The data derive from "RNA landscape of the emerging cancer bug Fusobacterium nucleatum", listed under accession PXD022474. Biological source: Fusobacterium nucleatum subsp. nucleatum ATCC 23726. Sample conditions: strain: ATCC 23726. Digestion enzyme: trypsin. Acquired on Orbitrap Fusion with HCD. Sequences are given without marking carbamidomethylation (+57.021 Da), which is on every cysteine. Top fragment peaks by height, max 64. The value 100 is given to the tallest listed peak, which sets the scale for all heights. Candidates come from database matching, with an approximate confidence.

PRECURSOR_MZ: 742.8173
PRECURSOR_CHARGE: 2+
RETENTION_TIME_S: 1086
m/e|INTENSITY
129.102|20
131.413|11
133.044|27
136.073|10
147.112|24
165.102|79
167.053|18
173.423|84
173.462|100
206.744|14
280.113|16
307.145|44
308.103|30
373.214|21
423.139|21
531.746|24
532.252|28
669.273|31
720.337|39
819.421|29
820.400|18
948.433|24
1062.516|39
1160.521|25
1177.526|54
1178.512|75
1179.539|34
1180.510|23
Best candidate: FCDNEVREQCK
Estimated probability: 99%
Modified residues: only the fixed ones
Chemical formula: C59H93N19O22S2
Calculated mass: 1483.6184 Da
Mass error: +1.1 ppm
Species: Fusobacterium nucleatum
Observed mass: 1483.620 Da
Matched peaks: {"1178.51": "b9", "1177.53": "y9", "307.15": "y2", "1062.52": "y8", "720.34": "y5", "669.27": "y10++", "308.10": "b2", "819.42": "y6", "532.25": "y8++ isotope", "133.04": "immonium C(cam)", "1160.52": "y9-NH3", "147.11": "y1", "531.75": "y8++", "423.14": "b3", "129.10": "y1-H2O", "280.11": "a2"}